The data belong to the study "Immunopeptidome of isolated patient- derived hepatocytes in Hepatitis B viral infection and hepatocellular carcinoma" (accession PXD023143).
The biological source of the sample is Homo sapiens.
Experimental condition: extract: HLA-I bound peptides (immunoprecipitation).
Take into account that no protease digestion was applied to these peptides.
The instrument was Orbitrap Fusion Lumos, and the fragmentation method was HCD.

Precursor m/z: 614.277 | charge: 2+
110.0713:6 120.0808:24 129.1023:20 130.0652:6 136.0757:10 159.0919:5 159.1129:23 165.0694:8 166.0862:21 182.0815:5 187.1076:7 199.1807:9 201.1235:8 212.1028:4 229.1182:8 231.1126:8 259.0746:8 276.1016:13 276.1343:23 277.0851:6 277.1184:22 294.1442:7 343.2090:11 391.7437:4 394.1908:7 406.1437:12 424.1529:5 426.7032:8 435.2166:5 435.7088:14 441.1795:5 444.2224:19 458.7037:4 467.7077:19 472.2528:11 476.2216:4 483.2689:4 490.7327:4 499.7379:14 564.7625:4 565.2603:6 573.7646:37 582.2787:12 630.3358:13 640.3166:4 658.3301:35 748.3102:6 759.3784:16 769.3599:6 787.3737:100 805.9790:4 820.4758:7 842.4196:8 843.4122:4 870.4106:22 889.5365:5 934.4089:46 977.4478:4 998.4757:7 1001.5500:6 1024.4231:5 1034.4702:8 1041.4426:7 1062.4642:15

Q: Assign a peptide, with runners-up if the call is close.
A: SVREWEM[Oxidation]QF
Est. probability: 99%

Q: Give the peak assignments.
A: 166.0862 [y1], 294.1442 [y2], 441.1795 [y3], 1041.4426 [y7], 187.1076 [b2], 343.2090 [b3], 472.2528 [b4], 658.3301 [b5], 787.3737 [b6], 394.1908 [b6++], 934.4089 [b7], 467.7077 [b7++], 1062.4642 [b8], 276.1343 [y2-H2O], 277.1184 [y2-NH3], 424.1529 [y3-NH3], 977.4478 [y7-CH4SO], 1024.4231 [y7-NH3], 640.3166 [b5-H2O], 769.3599 [b6-H2O], 870.4106 [b7-CH4SO], 458.7037 [b7-H2O++], 159.1129 [a2], 630.3358 [a5], 759.3784 [a6], 1034.4702 [a8], 582.2787 [precursor-CH4SO++], 259.0746 [internal EM[Oxidation]-H2O], 276.1016 [internal M[Oxidation]Q], 277.0851 [internal EM[Oxidation]], 120.0808 [immonium F], 159.0919 [immonium W]

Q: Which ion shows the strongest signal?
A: Ion: b6. m/z: 787.3737. Corresponds to the first 6 residues (SVREWE), charge 1+.

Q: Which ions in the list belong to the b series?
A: b2, b3, b4, b5, b6, b7 and b8.

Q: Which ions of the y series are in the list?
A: y1, y2, y3 and y7.